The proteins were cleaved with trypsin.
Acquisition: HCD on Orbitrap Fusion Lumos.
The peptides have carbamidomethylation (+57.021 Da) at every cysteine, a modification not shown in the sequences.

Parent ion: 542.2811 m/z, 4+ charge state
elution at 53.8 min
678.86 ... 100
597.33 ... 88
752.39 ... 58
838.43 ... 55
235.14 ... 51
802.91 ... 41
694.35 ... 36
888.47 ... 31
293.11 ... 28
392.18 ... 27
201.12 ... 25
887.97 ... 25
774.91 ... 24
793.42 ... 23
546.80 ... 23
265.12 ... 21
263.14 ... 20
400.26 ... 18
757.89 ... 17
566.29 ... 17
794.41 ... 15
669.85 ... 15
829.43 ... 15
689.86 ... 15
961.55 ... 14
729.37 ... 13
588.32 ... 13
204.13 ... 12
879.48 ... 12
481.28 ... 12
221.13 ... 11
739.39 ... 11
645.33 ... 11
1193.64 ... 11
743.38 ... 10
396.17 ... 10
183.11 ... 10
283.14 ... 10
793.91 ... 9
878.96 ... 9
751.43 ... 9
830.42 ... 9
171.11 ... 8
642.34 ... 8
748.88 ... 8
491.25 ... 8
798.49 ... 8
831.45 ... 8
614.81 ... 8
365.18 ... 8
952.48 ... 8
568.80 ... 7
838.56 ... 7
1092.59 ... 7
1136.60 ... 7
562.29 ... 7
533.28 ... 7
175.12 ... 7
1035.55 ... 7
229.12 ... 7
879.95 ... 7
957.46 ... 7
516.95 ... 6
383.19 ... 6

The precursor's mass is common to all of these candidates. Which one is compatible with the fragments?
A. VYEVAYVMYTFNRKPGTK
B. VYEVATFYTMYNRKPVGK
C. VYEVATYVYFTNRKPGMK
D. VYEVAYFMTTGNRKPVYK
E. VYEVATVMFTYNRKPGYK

Select B (VYEVATFYTMYNRKPVGK).

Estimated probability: 99%
Assignments:
- 171.11: int VA
- 201.12: int EV-28
- 204.13: y2
- 229.12: int EV
- 235.14: a2
- 263.14: b2
- 265.12: int YT
- 293.11: int YE
- 392.18: b3
- 400.26: y4
- 481.28: y8(2+)
- 491.25: b4
- 546.80: y9(2+)
- 562.29: b5
- 588.32: y10-18(2+)
- 597.33: y10(2+)
- 645.33: b6-18
- 669.85: y11-18(2+)
- 678.86: y11(2+)
- 743.38: y12-18(2+)
- 752.39: y12(2+)
- 793.91: y13-18(2+)
- 794.41: y13-17(2+)
- 798.49: y7
- 802.91: y13(2+)
- 829.43: y14-18(2+)
- 838.43: y14(2+)
- 878.96: y15-18(2+)
- 887.97: y15(2+)
- 888.47: y15(2+)+i
- 952.48: y16(2+)
- 961.55: y8
- 1092.59: y9
- 1193.64: y10